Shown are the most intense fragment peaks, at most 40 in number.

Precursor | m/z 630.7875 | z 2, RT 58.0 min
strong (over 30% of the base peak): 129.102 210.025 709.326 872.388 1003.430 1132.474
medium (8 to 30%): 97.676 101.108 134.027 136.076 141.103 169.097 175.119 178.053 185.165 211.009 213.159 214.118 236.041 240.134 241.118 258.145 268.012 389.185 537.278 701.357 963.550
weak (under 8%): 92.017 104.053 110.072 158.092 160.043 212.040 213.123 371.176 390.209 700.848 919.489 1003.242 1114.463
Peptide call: KEMYGDFASGR, probability 0.99
Mods: none; Chemical formula: C54H81N15O18S; Error: -0.0 ppm; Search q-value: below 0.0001; Protein match: Dead/DEAH box helicase-like protein (LtaPh_0908600, A0A640KF27); Measured neutral mass: 1259.560 Da
Fragment annotation: y9 = 1003.43, y7 = 709.33, y8 = 872.39, y10 = 1132.47, b2-H2O = 240.13, y5 = 537.28, y1 = 175.12, a1 = 101.11, b2-NH3 = 241.12, immonium Y = 136.08, b3 = 389.19, b2 = 258.15, b3-H2O = 371.18, immonium M = 104.05, y1-NH3 = 158.09, y4 = 390.21, y10-H2O = 1114.46

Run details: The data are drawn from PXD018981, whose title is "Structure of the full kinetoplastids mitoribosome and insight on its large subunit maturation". The study covers Leishmania tarentolae and Trypanosoma cruzi cruzi. Enzymatic digestion was performed using trypsin. Fragmentation by HCD; spectra measured on Q Exactive.